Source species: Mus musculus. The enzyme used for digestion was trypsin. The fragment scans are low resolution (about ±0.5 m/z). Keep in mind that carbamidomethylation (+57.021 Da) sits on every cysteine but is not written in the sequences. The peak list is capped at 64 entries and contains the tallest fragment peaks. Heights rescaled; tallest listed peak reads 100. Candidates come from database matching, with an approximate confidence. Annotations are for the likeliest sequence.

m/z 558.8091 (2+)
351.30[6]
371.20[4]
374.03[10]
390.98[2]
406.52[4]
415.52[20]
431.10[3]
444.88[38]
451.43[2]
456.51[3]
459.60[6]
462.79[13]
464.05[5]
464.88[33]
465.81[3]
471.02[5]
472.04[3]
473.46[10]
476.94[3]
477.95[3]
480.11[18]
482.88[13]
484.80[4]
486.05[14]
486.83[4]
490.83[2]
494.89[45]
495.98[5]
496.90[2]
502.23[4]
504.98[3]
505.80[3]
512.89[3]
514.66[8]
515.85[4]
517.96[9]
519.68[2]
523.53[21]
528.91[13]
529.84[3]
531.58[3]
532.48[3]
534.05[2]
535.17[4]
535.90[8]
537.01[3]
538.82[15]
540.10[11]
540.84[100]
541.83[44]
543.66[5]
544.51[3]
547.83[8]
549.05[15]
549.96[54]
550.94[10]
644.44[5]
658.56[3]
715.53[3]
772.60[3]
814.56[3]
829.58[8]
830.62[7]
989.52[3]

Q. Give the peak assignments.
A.
473.46,y4
658.56,y6 +GK
715.53,y7 +G
772.60,y8 +G
829.58,y9 +G
415.52,y9²⁺
480.11,y10²⁺ +E
523.53,y11²⁺ +S
644.44,b8
814.56,b10 +GI
486.05,b11²⁺ +R
374.03,a5
549.96,prec-H2O²⁺

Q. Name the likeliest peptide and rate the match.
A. ASEGGGGKGIRK
Confidence: high, 99%

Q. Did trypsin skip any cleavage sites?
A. n = 2; after K8 and R11.

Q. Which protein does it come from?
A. Acetyl-CoA carboxylase 1 (Acaca, Q5SWU9), residues 311 to 322 (other genes whose proteins hold it: 1).